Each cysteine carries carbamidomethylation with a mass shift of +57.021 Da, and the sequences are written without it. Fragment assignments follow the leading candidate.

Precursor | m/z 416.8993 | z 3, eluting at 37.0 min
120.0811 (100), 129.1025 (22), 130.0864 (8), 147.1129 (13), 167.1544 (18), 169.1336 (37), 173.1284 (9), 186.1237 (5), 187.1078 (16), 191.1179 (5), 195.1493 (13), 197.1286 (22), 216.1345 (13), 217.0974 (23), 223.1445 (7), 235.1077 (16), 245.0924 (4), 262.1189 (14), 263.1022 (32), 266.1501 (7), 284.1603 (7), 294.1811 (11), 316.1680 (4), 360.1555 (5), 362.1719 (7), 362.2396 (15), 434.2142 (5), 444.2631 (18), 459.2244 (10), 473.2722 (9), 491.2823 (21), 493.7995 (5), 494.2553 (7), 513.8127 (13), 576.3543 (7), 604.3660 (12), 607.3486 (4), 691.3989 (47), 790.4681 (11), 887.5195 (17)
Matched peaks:
147.11	y1 +K
362.24	y3 +SK
491.28	y4 +E
604.37	y5 +L
691.40	y6 +S
790.47	y7 +V
887.52	y8 +P
444.26	y8(2+)
493.80	y9(2+) +V
263.10	b2 +FN[Deamidated]
362.17	b3 +V
459.22	b4 +P
129.10	y1-18
130.09	y1-17
473.27	y4-18
245.09	b2-18
235.11	a2
169.13	int. VP-28
187.11	int. VS
197.13	int. VP
216.13	int. SK
266.15	int. PVS-18
284.16	int. PVS
120.08	imm F
Candidates, best first: {"FN[Deamidated]VPVSLESKK": "very strong, 99%"}
Formula: C57H93N13O18 | Monoisotopic mass: 1247.6762 Da | Bonds covered: 8 of 10 | Protein: SAP domain-containing ribonucleoprotein (SARNP, P82979) | Measured neutral mass: 1247.676 Da

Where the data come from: Taxonomy: Homo sapiens. Proteins were subjected to digestion with trypsin. These are HCD spectra.